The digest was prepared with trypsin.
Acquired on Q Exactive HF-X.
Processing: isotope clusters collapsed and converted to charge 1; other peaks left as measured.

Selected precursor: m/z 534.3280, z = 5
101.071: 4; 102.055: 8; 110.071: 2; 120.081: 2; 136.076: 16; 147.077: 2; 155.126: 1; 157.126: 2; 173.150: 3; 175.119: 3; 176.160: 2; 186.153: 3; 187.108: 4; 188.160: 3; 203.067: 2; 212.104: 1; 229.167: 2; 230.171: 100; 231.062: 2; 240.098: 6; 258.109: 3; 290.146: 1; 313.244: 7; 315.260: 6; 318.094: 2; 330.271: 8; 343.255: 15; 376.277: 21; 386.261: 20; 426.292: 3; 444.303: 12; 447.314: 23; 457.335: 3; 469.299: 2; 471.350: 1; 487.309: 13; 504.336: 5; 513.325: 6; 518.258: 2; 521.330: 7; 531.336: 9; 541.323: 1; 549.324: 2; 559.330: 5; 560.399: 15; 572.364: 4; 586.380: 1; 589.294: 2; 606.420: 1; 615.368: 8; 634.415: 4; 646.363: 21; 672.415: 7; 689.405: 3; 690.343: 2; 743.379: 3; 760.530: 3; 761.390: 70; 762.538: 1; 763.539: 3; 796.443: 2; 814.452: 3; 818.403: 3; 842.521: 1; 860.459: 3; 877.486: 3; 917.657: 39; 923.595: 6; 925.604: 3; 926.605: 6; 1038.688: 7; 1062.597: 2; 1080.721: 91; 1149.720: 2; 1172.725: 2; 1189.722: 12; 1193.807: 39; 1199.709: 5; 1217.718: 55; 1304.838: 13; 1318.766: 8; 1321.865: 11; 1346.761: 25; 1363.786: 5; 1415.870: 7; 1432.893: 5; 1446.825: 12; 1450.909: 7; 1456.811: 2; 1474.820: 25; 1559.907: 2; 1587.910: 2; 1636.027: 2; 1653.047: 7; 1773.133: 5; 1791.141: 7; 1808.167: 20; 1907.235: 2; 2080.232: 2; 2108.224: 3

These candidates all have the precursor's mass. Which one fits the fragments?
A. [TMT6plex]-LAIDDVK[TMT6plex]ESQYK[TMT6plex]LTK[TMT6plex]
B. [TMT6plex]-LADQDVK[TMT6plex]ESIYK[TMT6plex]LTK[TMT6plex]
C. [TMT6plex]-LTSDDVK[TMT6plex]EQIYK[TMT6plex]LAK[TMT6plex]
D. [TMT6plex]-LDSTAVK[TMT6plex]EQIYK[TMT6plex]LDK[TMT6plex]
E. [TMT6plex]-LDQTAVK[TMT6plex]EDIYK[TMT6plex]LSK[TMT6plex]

Which one? C, [TMT6plex]-LTSDDVK[TMT6plex]EQIYK[TMT6plex]LAK[TMT6plex].

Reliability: firm, 99%
Fragment ions: 101.071 -> imm(Q); 102.055 -> imm(E); 136.076 -> imm(Y); 203.067 -> SD internal; 230.171 -> tag ion; 231.062 -> DD internal; 240.098 -> EQ-H2O internal; 258.109 -> EQ internal; 315.260 -> a1; 318.094 -> SDD internal; 343.255 -> b1; 376.277 -> y1; 426.292 -> b2-H2O; 444.303 -> b2; 447.314 -> y2; 457.335 -> VK[TMT6plex] internal; 469.299 -> K[TMT6plex]E-H2O internal; 471.350 -> K[TMT6plex]L internal; 487.309 -> K[TMT6plex]E internal; 513.325 -> b3-H2O; 521.330 -> YK[TMT6plex] internal; 531.336 -> b3; 560.399 -> y3; 572.364 -> DVK[TMT6plex] internal; 586.380 -> VK[TMT6plex]E internal; 615.368 -> K[TMT6plex]EQ internal; 634.415 -> IYK[TMT6plex] internal; 646.363 -> b4; 743.379 -> b5-H2O; 761.390 -> b5; 860.459 -> b6; 917.657 -> y4; 1080.721 -> y5; 1189.722 -> a7; 1193.807 -> y6; 1199.709 -> b7-H2O; 1217.718 -> b7; 1304.838 -> y7-NH3; 1318.766 -> a8; 1321.865 -> y7; 1346.761 -> b8; 1432.893 -> y8-H2O; 1446.825 -> a9; 1450.909 -> y8; 1456.811 -> b9-H2O; 1474.820 -> b9; 1559.907 -> a10; 1587.910 -> b10; 1791.141 -> y9-NH3; 1808.167 -> y9; 1907.235 -> y10; 2080.232 -> a12; 2108.224 -> b12